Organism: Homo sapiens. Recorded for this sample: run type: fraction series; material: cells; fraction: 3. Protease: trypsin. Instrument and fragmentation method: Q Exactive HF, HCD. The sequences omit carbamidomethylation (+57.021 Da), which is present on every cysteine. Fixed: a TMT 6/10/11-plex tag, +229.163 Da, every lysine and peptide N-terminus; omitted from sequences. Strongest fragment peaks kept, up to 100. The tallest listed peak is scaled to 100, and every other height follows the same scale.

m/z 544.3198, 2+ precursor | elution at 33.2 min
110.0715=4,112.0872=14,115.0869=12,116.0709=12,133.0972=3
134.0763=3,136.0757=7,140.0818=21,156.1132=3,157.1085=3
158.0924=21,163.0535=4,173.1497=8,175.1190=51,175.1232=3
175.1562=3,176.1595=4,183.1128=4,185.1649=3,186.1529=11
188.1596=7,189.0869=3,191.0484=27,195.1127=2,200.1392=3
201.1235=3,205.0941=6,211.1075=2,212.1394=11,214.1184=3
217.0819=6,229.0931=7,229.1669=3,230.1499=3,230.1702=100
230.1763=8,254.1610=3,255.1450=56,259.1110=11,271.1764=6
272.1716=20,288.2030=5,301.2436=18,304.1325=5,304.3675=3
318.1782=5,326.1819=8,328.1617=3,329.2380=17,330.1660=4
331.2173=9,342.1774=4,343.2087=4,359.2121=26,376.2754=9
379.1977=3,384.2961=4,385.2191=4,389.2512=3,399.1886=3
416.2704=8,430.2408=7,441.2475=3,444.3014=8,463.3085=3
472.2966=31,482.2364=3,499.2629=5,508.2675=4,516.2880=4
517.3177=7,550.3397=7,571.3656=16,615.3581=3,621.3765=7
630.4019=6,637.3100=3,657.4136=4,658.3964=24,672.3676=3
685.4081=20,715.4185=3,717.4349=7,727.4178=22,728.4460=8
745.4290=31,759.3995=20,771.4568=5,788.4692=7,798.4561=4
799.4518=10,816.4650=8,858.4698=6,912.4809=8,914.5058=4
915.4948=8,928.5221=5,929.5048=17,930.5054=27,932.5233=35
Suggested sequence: VSELSAPR, fairly high, 95%
Modifications: only the fixed ones
Elemental formula: C44[13C]4H83N12[15N]O15
Calculated mass: 1086.6236 Da
Share of listed intensity explained: 46%
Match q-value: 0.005
Protein match: Mitochondrial carnitine/acylcarnitine carrier protein (SLC25A20, O43772)
Residues: 204-211
Taxon: Homo sapiens
Neutral mass: 1086.625 Da
Order not shown by the fragments: E3-L4
Assignments: [(175.1190, "y_1+"), (272.1716, "y_2+"), (343.2087, "y_3+"), (430.2408, "y_4+"), (672.3676, "y_6+"), (759.3995, "y_7+"), (329.2380, "b_1+"), (416.2704, "b_2+"), (658.3964, "b_4+"), (745.4290, "b_5+"), (816.4650, "b_6+"), (157.1085, "y_1-H2O+"), (158.0924, "y_1-NH3+"), (254.1610, "y_2-H2O+"), (255.1450, "y_2-NH3+"), (326.1819, "y_3-NH3+"), (727.4178, "b_5-H2O+"), (798.4561, "b_6-H2O+"), (301.2436, "a_1+"), (517.3177, "a_3+"), (630.4019, "a_4+"), (717.4349, "a_5+"), (788.4692, "a_6+"), (330.1660, "int. SEL"), (112.0872, "immonium R-NH3"), (230.1702, "tag ion")]